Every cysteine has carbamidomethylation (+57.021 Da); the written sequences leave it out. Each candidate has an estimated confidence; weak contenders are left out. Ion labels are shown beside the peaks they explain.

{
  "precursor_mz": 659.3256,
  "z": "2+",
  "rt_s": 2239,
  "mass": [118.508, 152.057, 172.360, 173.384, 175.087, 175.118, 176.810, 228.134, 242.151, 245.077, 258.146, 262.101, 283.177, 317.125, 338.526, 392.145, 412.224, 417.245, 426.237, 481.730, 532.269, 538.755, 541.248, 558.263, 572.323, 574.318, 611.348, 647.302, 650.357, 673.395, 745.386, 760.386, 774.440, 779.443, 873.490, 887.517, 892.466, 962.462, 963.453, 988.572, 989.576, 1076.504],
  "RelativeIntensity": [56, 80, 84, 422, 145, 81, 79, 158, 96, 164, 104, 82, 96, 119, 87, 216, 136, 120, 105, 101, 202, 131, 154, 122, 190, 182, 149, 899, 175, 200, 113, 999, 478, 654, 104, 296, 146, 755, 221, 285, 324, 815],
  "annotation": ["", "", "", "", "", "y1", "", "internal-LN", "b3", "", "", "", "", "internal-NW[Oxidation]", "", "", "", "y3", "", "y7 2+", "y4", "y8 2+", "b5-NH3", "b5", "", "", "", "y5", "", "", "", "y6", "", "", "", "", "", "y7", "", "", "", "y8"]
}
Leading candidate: GALNW[Oxidation]LDDIER (confidence 0.90)
Formula: C57H88N16O20; Error: +0.4 ppm; Share of listed intensity explained: 47%; Cleavages seen: 7 of 10; Protein match: Ubiquinone biosynthesis O-methyltransferase (ubiG2, A0A0D8FUY8); Position in protein: 126-136; Precursor neutral mass: 1316.637 Da; Order not shown by the fragments: G1-L3, I9-E10

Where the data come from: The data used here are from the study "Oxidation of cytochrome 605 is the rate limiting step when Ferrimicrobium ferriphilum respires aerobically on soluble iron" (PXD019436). The sample was prepared from Ferrimicrobium acidiphilum DSM 19497. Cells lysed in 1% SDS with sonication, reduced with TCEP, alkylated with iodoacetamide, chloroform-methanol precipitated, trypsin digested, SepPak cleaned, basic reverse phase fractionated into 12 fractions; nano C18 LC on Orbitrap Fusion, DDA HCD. Recorded for this sample: strain: DSM 19497; material: cells. Proteins were digested with trypsin. Fragmentation: HCD; instrument: Orbitrap Fusion.